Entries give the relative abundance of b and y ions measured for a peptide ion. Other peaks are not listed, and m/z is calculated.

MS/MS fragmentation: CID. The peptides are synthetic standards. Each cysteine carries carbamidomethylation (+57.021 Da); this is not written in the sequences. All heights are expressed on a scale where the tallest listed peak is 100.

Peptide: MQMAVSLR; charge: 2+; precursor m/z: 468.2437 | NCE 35
175.12 2 y_1
260.11 43 b_2
273.17 1 y_5^2
288.20 2 y_2
338.69 1 y_6^2
375.24 18 y_3
391.15 14 b_3
402.72 6 y_7^2
462.18 3 b_4
474.30 16 y_4
545.34 27 y_5
561.25 8 b_5
648.28 1 b_6
676.38 100 y_6
761.37 1 b_7
804.44 8 y_7

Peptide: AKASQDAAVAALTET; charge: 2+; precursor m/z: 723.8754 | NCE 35
249.11 5 y_2
271.18 1 b_3
350.16 20 y_3
358.21 2 b_4
372.19 1 b_8^2
457.24 2 b_10^2
463.24 18 y_4
486.27 18 b_5
492.76 4 b_11^2
534.28 23 y_5
549.30 10 b_12^2
599.82 23 b_13^2
601.29 11 b_6
605.31 65 y_6
664.35 34 b_14^2
672.33 20 b_7
688.36 1 y_14^2
704.38 20 y_7
743.37 31 b_8
775.42 8 y_8
842.44 100 b_9
846.46 3 y_9
913.47 60 b_10
961.48 2 y_10
984.51 62 b_11
1089.54 1 y_11
1097.59 79 b_12
1176.57 1 y_12
1198.64 31 b_13
1247.61 3 y_13
1327.69 1 b_14

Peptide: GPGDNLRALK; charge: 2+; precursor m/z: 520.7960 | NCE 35
147.11 2 y_1
155.08 2 b_2
212.10 3 b_3
260.20 53 y_2
327.13 20 b_4
331.23 5 y_3
355.68 1 b_7^2
357.73 5 y_6^2
391.20 2 b_8^2
415.25 3 y_7^2
441.17 2 b_5
443.76 7 y_8^2
447.74 8 b_9^2
487.34 10 y_4
492.29 23 y_9^2
554.26 1 b_6
600.42 8 y_5
710.36 8 b_7
714.46 32 y_6
781.40 100 b_8
829.49 6 y_7
886.51 18 y_8
894.48 52 b_9

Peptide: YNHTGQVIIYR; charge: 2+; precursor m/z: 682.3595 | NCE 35
278.11 3 b_2
287.12 1 b_5^2
332.21 1 y_5^2
338.18 8 y_2
351.15 1 b_6^2
396.24 1 y_6^2
400.69 1 b_7^2
415.17 12 b_3
424.75 1 y_7^2
451.27 15 y_3
475.28 1 y_8^2
513.77 1 b_9^2
516.22 12 b_4
543.81 100 y_9^2
564.35 13 y_4
573.24 3 b_5
595.30 1 b_10^2
600.83 11 y_10^2
663.42 8 y_5
701.30 4 b_6
791.48 5 y_6
800.37 8 b_7
848.50 50 y_7
913.45 10 b_8
949.55 50 y_8
1026.54 10 b_9
1086.61 12 y_9
1189.60 5 b_10
1200.65 1 y_10